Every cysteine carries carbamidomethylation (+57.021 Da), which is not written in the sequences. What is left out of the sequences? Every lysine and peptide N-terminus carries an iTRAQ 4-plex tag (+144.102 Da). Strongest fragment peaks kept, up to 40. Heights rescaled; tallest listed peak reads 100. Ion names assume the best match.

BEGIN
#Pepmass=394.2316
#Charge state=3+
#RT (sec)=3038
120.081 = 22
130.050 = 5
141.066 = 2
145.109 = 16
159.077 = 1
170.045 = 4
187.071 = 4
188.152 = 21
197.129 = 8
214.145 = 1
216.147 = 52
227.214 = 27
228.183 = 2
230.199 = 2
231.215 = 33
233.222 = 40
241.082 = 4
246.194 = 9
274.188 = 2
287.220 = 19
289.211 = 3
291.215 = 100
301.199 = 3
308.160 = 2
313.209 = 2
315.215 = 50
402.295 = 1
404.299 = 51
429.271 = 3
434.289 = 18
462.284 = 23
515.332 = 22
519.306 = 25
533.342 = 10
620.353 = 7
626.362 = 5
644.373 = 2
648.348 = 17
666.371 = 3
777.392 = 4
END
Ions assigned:
291.215: y1 +K
404.299: y2 +L
533.342: y3 +E
216.147: b1 +A
315.215: b2 +V
462.284: b3 +F
519.306: b4 +G
648.348: b5 +E
777.392: b6 +E
274.188: y1-17
515.332: y3-18
644.373: y4-18
188.152: a1
287.220: a2
434.289: a3
620.353: a5
159.077: internal GE-28
187.071: internal GE
120.081: immonium F
145.109: whole tag
Interpretation: AVFGEELK
Conf.: very strong, 99%
Chemical formula: C49[13C]6H89N11[15N]2O15; Monoisotopic mass: 1179.6743 Da; Precursor mass error: -1.1 ppm; Share of listed intensity explained: 74%; Bond coverage: 7 of 7

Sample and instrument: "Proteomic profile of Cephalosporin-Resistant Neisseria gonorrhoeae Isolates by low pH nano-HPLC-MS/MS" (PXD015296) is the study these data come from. The sample material stems from Neisseria gonorrhoeae. The study compares the whole-cell proteomes of three extended-spectrum cephalosporin-resistant Neisseria gonorrhoeae clinical isolates with the susceptible reference strain ATCC 49226 to explore resistance mechanisms. All four strains were labelled with iTRAQ 4plex, mixed, and fractionated by high-pH reversed-phase chromatography before low-pH nano-LC-MS/MS. Recorded for this sample: material: cells; medium: GC agar; time: 20 h growth; extract: whole-cell lysate, tryptic peptides; itraq channels: reference strain ATCC 49226 (114) and three cephalosporin-resistant clinical isolates (115, 116, 117). Proteins were cut into peptides with trypsin. Instrument | Q Exactive.